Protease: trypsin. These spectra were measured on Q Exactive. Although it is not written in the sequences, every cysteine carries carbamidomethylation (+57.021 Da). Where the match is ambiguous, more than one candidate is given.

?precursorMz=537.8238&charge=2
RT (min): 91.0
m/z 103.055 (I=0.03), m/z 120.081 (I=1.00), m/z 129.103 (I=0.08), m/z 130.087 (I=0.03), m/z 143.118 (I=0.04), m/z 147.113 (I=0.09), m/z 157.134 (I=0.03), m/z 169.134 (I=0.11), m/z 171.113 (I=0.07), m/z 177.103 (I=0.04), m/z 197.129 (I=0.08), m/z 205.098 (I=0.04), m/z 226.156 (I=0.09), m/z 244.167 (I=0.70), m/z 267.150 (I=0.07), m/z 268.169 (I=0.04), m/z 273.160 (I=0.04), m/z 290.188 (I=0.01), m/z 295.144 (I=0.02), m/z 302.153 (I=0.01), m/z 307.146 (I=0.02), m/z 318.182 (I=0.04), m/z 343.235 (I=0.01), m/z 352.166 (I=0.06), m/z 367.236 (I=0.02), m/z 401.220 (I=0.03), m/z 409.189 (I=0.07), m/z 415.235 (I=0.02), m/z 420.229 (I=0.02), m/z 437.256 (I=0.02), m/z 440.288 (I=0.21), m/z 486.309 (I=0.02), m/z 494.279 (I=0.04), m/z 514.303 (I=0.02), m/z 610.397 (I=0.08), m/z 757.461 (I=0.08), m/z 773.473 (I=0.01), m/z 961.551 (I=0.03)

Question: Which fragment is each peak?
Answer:
147.113,y1
244.167,y2
343.235,y3
440.288,y4
610.397,y6
757.461,y7
961.551,y9
171.113,b2
318.182,b3
129.103,y1-H2O
130.087,y1-NH3
226.156,y2-H2O
143.118,a2
290.188,a3
169.134,internal PV-CO
177.103,internal GF-CO
197.129,internal PV
205.098,internal GF
267.150,internal FF-CO
295.144,internal FF
352.166,internal GFF
367.236,internal GIPV
409.189,internal GFFG
415.235,internal FGIP
120.081,imm. F

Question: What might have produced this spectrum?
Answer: LGFFGIPVPK - near certain, 99%

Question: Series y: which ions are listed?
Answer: y1, y2, y3, y4, y6, y7 and y9.